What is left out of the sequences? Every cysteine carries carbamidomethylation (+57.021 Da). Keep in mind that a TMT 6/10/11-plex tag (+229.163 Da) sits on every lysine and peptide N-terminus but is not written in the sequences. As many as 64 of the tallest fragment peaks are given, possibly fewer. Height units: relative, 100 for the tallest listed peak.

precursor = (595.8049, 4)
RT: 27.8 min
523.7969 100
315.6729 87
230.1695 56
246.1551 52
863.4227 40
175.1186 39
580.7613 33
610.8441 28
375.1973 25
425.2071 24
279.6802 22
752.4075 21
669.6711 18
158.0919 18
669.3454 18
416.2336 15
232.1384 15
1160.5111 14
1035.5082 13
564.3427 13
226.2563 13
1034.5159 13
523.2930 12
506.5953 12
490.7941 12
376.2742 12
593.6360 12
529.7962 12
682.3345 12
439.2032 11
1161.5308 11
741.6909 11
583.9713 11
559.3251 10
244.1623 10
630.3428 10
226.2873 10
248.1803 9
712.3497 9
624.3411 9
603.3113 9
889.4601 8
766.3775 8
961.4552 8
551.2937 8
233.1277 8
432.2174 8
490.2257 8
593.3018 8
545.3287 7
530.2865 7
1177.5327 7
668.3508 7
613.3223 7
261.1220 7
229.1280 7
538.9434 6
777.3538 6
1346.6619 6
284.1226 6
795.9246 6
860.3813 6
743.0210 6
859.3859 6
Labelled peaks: 175.1186 is y1 | 246.1551 is y2 | 375.1973 is y3 | 490.2257 is y4 | 603.3113 is y5 | 766.3775 is y6 | 863.4227 is y7 | 432.2174 is y7 2+ | 610.8441 is y8 2+ | 668.3508 is y9 2+ | 752.4075 is y11 2+ | 795.9246 is y12 2+ | 630.3428 is b3 | 315.6729 is b3 2+ | 439.2032 is b5 2+ | 1160.5111 is b8 | 580.7613 is b8 2+ | 506.5953 is b9 3+ | 538.9434 is b10 3+ | 889.4601 is b11 2+ | 593.3018 is b11 3+ | 669.3454 is b13 3+ | 712.3497 is b14 3+ | 158.0919 is y1-NH3 | 229.1280 is y2-NH3 | 613.3223 is b3-NH3 | 859.3859 is b5-H2O | 860.3813 is b5-NH3 | 233.1277 is int. PY-CO | 261.1220 is int. PY | 284.1226 is int. PAD | 230.1695 is tag ion | 593.6360 is b11 3+ 13C
Shortlist:
#1 REDCSPADKPYIDEAR (0.99)
Mods: only the fixed ones | Elemental formula: C95[13C]8H164N26[15N]2O34S | Share of listed intensity explained: 57% | Bond coverage: 12 of 15 | Organism: Homo sapiens | Residues the ladder does not order: R1-D3, P6-A7

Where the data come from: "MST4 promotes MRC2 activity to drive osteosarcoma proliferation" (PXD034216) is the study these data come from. In terms of species, the sample is from Homo sapiens. Experimental condition: strain: SaOS-2; material: osteosarcoma cells; tmt mix: MST4 overexpression and empty vector control, three replicates each. Digestion was done with trypsin. For these measurements the instrument was Orbitrap Fusion and fragmentation was done by HCD.